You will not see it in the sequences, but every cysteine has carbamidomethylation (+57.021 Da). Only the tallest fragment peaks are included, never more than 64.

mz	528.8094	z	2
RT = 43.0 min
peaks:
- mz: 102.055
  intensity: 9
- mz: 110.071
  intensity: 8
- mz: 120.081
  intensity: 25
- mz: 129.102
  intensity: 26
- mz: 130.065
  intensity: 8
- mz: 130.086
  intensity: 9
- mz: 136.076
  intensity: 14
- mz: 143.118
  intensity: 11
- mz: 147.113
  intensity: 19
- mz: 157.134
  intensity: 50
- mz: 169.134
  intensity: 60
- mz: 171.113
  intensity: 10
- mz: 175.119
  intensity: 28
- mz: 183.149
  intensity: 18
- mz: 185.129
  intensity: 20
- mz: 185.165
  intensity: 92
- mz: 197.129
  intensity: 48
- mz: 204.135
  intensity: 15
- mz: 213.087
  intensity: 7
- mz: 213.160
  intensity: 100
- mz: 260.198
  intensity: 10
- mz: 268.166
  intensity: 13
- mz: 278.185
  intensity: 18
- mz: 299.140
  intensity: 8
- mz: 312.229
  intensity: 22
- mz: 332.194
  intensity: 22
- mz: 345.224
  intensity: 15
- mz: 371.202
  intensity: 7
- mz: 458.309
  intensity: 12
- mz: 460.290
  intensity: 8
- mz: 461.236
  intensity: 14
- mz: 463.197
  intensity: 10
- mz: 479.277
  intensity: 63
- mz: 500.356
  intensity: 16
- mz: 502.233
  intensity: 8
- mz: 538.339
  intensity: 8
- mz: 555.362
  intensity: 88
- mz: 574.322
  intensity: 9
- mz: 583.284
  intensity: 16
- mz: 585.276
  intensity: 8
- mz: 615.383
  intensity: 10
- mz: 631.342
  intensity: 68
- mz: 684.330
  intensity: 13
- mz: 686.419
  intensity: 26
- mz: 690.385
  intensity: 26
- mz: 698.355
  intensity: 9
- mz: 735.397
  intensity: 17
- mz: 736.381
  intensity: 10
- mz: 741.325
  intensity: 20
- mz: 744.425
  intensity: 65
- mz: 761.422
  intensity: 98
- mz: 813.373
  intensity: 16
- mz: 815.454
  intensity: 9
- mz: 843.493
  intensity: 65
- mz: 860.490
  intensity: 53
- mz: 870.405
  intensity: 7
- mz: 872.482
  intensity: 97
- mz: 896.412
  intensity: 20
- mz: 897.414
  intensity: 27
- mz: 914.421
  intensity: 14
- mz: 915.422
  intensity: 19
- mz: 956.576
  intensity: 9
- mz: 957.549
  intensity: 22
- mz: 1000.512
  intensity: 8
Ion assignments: {"Imm-E": 102.055, "y1-18": 129.102, "y1-17": 130.086, "y1": 147.113, "a2": 169.134, "b2": 197.129, "y2": 260.198, "internal PVA": 268.166, "b3-18": 278.185, "y9^2": 479.277, "y6": 690.385, "y7": 761.422, "y8": 860.490, "y9": 957.549}
First choice: VPVAGMEILK
How sure: 99%
Mods: none; Elemental formula: C48H85N11O13S; Intensity explained: 28%; Cleavages seen: 6 of 9; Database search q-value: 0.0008; Order not fixed by the main ion series: G5-I8

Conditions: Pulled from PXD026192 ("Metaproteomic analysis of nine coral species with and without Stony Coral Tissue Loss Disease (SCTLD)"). Sample details: organism: Meandrina meandrites; material: coral nubbin (tissue with skeleton). Protein digestion was performed with trypsin. Which instrument? Orbitrap Fusion Lumos.